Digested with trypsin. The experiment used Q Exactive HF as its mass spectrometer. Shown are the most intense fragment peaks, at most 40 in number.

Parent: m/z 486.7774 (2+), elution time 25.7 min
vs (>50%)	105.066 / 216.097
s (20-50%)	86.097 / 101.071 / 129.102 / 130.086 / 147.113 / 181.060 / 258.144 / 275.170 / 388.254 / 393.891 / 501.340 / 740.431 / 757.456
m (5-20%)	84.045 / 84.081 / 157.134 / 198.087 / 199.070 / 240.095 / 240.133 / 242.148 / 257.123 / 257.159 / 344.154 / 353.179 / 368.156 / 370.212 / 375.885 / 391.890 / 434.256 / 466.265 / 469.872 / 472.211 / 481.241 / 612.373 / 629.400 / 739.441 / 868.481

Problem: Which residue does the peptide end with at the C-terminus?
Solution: Lysine (K)

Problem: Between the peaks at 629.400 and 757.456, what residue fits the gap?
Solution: The gap amounts to 128.056; the matching residue is glutamine (Q) at residue mass 128.059.

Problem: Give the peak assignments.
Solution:
147.113,y(1)
275.170,y(2)
388.254,y(3)
501.340,y(4)
629.400,y(5)
757.456,y(6)
216.097,b(2)
344.154,b(3)
472.211,b(4)
129.102,y(1)-H2O
130.086,y(1)-NH3
257.159,y(2)-H2O
258.144,y(2)-NH3
612.373,y(5)-NH3
740.431,y(6)-NH3
868.481,y(7)-NH3
198.087,b(2)-H2O
199.070,b(2)-NH3
242.148,QL internal
257.123,QQ internal
84.045,Imm-Q-NH3
84.081,Imm-K-NH3
86.097,Imm-L/I
101.071,Imm-Q

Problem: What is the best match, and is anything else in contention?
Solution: SQQQLIQK (prob. 99%)

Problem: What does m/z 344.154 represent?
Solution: mz=344.154; ion=b(3); description=the first 3 residues (SQQ), charge 1+

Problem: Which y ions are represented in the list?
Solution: y1, y2, y3, y4, y5 and y6.